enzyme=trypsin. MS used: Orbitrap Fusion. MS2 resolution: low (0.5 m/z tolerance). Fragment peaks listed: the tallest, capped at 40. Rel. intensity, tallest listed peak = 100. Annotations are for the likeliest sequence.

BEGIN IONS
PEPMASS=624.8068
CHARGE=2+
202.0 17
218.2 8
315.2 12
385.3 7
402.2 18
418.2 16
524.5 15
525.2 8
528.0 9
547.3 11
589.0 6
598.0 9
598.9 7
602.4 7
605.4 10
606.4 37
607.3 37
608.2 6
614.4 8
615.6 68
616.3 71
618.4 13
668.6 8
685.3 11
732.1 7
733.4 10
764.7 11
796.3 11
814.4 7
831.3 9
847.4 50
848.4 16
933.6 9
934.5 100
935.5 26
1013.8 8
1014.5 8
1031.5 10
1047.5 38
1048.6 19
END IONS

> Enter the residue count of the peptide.
Length: 12 residues.

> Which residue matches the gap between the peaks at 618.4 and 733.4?
The spacing comes out at 115.0. That corresponds to aspartate (D), residue mass 115.0.

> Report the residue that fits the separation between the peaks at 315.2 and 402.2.
Difference 87.0, in line with serine (S) (residue mass 87.0).

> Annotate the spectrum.
218.2 = y2 | 418.2 = y4 | 547.3 = y5 | 618.4 = y6 | 733.4 = y7 | 847.4 = y8 | 934.5 = y9 | 1047.5 = y10 | 524.5 = y10^2+ | 202.0 = b2 | 315.2 = b3 | 402.2 = b4 | 831.3 = b8 | 1031.5 = b10 | 385.3 = b4-NH3 | 685.3 = b7-NH3 | 814.4 = b8-NH3 | 1014.5 = b10-NH3 | 615.6 = parent-H2O^2+ | 848.4 = y8 isotope | 935.5 = y9 isotope | 1048.6 = y10 isotope

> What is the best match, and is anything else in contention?
SNLSNDAESIAK [very high]

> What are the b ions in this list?
b2, b3, b4, b8 and b10.

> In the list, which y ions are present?
y2, y4, y5, y6, y7, y8, y9 and y10.